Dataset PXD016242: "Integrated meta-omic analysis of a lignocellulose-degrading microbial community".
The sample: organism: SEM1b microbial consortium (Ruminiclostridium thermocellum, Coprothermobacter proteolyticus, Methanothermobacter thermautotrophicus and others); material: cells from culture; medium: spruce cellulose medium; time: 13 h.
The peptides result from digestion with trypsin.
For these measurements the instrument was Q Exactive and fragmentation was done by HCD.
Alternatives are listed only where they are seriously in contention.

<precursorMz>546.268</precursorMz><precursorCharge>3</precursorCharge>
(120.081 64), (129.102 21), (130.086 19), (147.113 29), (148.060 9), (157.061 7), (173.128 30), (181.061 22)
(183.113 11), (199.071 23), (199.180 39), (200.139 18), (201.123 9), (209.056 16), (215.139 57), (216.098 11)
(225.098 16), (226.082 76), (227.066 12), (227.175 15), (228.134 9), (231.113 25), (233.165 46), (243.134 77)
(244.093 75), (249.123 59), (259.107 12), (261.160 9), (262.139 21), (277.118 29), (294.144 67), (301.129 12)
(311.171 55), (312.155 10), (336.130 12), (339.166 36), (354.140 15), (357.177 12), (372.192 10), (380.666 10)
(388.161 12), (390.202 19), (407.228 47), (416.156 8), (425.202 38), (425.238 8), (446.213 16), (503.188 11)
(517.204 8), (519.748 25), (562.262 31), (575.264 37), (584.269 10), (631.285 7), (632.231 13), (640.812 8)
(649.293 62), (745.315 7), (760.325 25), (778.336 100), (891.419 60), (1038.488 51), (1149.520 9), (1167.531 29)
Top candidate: ENIIEFIESHYDK (0.99)
Modifications: none
Molecular formula: C74H109N17O25
Calculated monoisotopic mass: 1635.7781 Da
Neutral mass: 1635.782 Da
Stretches of unproven order: E1-N2
Assignments:
120.081 → imm F
129.102 → y1-H2O
130.086 → y1-NH3
147.113 → y1
199.180 → int(II-CO)
200.139 → int(NI-CO)
215.139 → int(IE-CO)
216.098 → a2
225.098 → int(SH)
226.082 → b2-H2O
227.066 → b2-NH3
227.175 → int(II)
228.134 → int(NI)
233.165 → int(FI-CO)
243.134 → int(IE)
244.093 → b2
249.123 → int(EF-CO)
259.107 → int(EF-H2O)
261.160 → int(FI)
262.139 → y2
277.118 → int(EF)
301.129 → int(HY)
336.130 → int(ESH-H2O)
339.166 → b3-H2O
354.140 → int(ESH)
357.177 → b3
372.192 → int(IEF-H2O)
380.666 → y6-H2O^2
388.161 → int(SHY)
390.202 → int(IEF)
416.156 → int(HYD)
425.202 → y3
446.213 → y7^2
503.188 → int(SHYD)
517.204 → int(ESHY)
519.748 → y8^2
562.262 → y4
575.264 → y9-H2O^2
584.269 → y9^2
631.285 → y5-H2O
640.812 → y10^2
649.293 → y5
760.325 → y6-H2O
778.336 → y6
891.419 → y7
1038.488 → y8
1149.520 → y9-H2O
1167.531 → y9